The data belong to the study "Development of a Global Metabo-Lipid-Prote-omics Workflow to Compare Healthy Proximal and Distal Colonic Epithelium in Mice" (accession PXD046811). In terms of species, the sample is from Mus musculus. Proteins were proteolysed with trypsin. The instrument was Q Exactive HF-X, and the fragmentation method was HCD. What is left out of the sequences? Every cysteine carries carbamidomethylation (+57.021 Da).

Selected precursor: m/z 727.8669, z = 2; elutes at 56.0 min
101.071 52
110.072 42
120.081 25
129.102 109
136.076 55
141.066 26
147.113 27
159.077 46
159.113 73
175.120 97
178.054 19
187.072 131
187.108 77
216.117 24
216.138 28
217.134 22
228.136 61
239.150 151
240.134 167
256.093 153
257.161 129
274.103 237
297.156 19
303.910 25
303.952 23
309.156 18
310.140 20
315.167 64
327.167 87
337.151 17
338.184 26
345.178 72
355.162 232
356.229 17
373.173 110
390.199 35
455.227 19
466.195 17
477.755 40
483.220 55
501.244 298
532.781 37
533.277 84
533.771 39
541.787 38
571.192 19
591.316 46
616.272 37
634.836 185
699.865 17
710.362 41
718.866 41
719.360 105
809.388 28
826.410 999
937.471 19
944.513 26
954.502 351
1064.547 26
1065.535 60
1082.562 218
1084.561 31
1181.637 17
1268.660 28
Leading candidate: GESVQKPLDYYR, 99%
Modified residues: none
Molecular formula: C65H99N17O21
Measured neutral mass: 1453.719 Da
Cleavage: one end was not made by the enzyme
Stretches of unproven order: G1-E2, Q5-K6, P7-L8
Peak annotations: y1 175.120, y2 338.184, y3 501.244, y4 616.272, y6 826.410, y8 1082.562, y8++ 541.787, y9 1181.637, y9++ 591.316, y10 1268.660, y10++ 634.836, b2 187.072, b3 274.103, b4 373.173, b6++ 315.167, b9 954.502, b9++ 477.755, y6-NH3 809.388, y8-H2O 1064.547, y8-NH3 1065.535, y8-H2O++ 532.781, y8-NH3++ 533.277, b3-H2O 256.093, b4-H2O 355.162, b5-H2O 483.220, b9-NH3 937.471, a2 159.077, a4 345.178, precursor-H2O++ 718.866, precursor-NH3++ 719.360, internal SV-CO 159.113, internal SV 187.108, internal VQ 228.136, internal QK 257.161, internal VQK 356.229, Imm-Q 101.071, Imm-Y 136.076